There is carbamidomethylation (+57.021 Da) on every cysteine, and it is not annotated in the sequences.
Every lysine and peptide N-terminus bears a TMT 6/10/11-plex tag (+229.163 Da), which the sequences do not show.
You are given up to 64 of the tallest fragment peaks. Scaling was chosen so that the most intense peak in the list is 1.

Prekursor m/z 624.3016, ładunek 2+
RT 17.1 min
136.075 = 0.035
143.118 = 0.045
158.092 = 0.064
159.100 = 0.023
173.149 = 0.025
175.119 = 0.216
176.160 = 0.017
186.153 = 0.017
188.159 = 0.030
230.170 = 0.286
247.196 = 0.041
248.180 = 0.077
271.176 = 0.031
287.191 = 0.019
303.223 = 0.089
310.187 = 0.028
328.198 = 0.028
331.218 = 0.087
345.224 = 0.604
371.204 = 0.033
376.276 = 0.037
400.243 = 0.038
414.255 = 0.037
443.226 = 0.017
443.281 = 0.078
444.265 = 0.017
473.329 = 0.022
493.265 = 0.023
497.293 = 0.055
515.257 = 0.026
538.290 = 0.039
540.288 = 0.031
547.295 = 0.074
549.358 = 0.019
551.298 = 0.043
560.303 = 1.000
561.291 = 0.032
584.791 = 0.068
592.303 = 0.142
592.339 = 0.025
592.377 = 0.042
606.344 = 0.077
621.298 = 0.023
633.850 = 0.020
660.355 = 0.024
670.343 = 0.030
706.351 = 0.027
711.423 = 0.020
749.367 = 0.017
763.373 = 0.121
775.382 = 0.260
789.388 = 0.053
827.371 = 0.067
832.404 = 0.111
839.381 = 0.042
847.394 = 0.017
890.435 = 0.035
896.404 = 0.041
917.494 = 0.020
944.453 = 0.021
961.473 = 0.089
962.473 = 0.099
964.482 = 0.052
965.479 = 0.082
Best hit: TM[Oxidation]M[Oxidation]YDGIR - probable, 90%
PTMs: oxidation on M2 and oxidation on M3
Formula: C49[13C]4H87N12[15N]O17S2
Calculated mass: 1246.5889 Da
Explained intensity: 35%
Cleavages seen: 3 of 7
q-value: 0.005
Observed mass: 1246.589 Da
Order not fixed by the main ion series: M2-D5, G6-I7
Marked peaks: y3 at 345.224, cleaved tag at 230.170, y1 at 175.119, parent-CH4SO 2+ at 592.303, a1 at 303.223, b1 at 331.218, y1-NH3 at 158.092, b5-CH4SO at 839.381, b6-CH4SO at 896.404, b2-CH4SO at 414.255, imm. Y at 136.075, b3-CH4SO at 561.291, y2-NH3 at 271.176, y3-NH3 at 328.198, y6-CH4SO at 706.351, y4-NH3 at 443.226

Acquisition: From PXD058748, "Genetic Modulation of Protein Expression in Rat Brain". Sample organism: Rattus norvegicus. Sample conditions: material: whole brain. Proteins were cut into peptides with trypsin. Spectra from Orbitrap Fusion, fragmentation method HCD.